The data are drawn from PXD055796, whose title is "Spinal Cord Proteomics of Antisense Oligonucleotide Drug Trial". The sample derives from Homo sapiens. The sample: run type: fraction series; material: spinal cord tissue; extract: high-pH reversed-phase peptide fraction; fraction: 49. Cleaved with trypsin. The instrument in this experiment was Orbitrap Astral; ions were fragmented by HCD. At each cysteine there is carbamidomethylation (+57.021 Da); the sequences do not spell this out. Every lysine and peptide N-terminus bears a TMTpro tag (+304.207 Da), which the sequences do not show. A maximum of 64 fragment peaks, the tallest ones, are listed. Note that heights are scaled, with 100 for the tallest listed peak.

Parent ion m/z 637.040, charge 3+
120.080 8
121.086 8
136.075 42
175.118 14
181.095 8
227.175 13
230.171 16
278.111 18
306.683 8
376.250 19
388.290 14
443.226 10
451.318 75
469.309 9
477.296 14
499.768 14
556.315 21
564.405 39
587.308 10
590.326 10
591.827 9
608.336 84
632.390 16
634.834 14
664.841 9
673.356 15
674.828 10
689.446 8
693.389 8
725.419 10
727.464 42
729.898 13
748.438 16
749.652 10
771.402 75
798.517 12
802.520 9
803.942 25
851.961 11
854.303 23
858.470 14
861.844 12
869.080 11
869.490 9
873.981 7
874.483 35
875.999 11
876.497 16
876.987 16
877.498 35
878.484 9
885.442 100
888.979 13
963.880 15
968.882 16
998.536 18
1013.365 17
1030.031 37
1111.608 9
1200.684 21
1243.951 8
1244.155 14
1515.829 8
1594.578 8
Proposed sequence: ATMYNLLAYIK
ID confidence: firm, 99%
Formula: C77[13C]14H147N15[15N]4O22S
Backbone bonds with an ion: 10 of 10
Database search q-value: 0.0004
From protein: Interferon-induced protein with tetratricopeptide repeats 3 (IFIT3, O14879)
Protein's organism: Homo sapiens
Measured neutral mass: 1908.098 Da
Order taken from the database: none
Marked peaks: imm Y at 136.075; int(LL) at 227.175; int(YN) at 278.111; b1 at 376.250; y1 at 451.318; b2 at 477.296; y2 at 564.405; b3-H2O at 590.326; b3 at 608.336; y3 at 727.464; b4 at 771.402; b5 at 885.442; b6 at 998.536; b7 at 1111.608